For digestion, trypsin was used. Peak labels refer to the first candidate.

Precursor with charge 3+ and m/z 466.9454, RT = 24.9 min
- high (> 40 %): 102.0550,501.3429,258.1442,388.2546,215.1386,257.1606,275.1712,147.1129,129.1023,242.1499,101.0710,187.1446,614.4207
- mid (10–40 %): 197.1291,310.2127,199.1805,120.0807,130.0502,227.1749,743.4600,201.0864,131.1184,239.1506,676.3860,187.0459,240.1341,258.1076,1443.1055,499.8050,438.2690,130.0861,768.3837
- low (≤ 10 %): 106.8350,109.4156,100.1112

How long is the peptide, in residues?
Residue count: 12.

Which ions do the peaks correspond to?
147.1129: y1
275.1712: y2
388.2546: y3
501.3429: y4
614.4207: y5
743.4600: y6
215.1386: b2
129.1023: y1-H2O
130.0861: y1-NH3
257.1606: y2-H2O
258.1442: y2-NH3
197.1291: b2-H2O
310.2127: b3-H2O
438.2690: b4-H2O
768.3837: b7-NH3
187.1446: a2
199.1805: int. IL-CO
201.0864: int. EA
227.1749: int. IL
242.1499: int. LQ
258.1076: int. QE
101.0710: imm(Q)
102.0550: imm(E)

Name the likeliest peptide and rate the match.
{"LTLQEAEILIQK": "99%"}